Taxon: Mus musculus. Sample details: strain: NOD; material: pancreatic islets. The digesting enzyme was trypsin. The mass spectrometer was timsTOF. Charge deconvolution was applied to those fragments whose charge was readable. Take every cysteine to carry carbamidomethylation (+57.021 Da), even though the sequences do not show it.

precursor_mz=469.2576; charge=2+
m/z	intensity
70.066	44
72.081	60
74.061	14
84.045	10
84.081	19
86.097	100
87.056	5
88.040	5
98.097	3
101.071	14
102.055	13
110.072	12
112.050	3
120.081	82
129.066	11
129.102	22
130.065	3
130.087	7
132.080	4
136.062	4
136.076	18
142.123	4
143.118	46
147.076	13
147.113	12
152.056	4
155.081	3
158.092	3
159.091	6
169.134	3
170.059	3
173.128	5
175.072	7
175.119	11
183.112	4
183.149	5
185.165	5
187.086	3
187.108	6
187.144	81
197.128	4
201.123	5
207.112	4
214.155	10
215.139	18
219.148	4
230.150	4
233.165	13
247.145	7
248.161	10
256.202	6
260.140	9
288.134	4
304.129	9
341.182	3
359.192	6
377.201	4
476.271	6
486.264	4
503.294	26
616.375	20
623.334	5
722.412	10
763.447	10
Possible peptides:
- SSFINTLR	98%
Chemical formula: C41H68N12O13
Calculated mass: 936.5029 Da
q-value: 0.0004
Observed mass: 936.501 Da
Order taken from the database: N5-L7
Matched peaks:
175.119,y1
503.294,y4
616.375,y5
763.447,y6
175.072,b2
158.092,y1-NH3
486.264,y4-NH3
304.129,b3-H2O
147.076,a2
74.061,immonium T
86.097,immonium L/I
87.056,immonium N
120.081,immonium F